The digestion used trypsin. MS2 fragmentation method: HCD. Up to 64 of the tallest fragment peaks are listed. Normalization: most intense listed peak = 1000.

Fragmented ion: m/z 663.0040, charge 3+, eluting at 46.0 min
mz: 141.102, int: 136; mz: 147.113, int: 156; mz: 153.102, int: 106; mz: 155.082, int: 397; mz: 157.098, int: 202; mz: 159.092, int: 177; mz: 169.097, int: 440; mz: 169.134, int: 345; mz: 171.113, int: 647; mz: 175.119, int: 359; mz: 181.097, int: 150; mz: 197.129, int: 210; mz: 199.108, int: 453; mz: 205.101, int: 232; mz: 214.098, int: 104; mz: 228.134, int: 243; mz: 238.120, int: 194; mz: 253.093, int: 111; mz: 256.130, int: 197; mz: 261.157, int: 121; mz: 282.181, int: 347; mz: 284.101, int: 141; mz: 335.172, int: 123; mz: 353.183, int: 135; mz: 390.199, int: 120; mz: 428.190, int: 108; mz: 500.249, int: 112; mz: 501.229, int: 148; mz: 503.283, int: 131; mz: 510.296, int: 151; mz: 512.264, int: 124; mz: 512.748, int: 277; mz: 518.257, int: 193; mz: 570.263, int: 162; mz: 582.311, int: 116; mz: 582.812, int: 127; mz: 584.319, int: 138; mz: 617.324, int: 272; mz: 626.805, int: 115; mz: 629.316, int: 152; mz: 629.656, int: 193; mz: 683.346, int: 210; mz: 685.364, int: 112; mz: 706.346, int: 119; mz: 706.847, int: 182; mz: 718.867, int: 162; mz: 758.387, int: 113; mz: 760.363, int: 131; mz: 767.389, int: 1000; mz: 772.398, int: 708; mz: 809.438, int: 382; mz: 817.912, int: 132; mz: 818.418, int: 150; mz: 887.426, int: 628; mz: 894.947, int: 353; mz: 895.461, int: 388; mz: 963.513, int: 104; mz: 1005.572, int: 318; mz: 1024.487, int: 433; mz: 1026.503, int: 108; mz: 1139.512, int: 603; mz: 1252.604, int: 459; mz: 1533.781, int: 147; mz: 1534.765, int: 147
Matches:
1) TPGPTPAIIDHDSTFYVR, 99%
Molecular formula: C90H135N23O28 | Error: +2.8 ppm | Cleavages seen: 14 of 17 | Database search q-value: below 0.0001 | Neutral mass: 1985.990 Da
Marked peaks: 767.389 -> y13(2+), 772.398 -> y6, 171.113 -> a2, 887.426 -> y7, 1139.512 -> y9, 1252.604 -> y10, 199.108 -> b2, 169.097 -> int(PA), 1024.487 -> y8, 155.082 -> int(PG), 175.119 -> y1, 894.947 -> y16(2+), 282.181 -> int(PAI), 512.748 -> y8(2+), 228.134 -> a3, 683.346 -> y11(2+), 256.130 -> b3, 238.120 -> b3-18, 570.263 -> y9(2+), 718.867 -> y12(2+), 510.296 -> int(PAIID), 818.418 -> y14(2+) isotope, 181.097 -> b2-18, 1533.781 -> y13, 584.319 -> y4, 141.102 -> int(PA-28), 353.183 -> b4, 817.912 -> y14(2+), 335.172 -> b4-18, 626.805 -> y10(2+), 758.387 -> y13-18(2+), 685.364 -> y5, 253.093 -> int(DH), 963.513 -> b10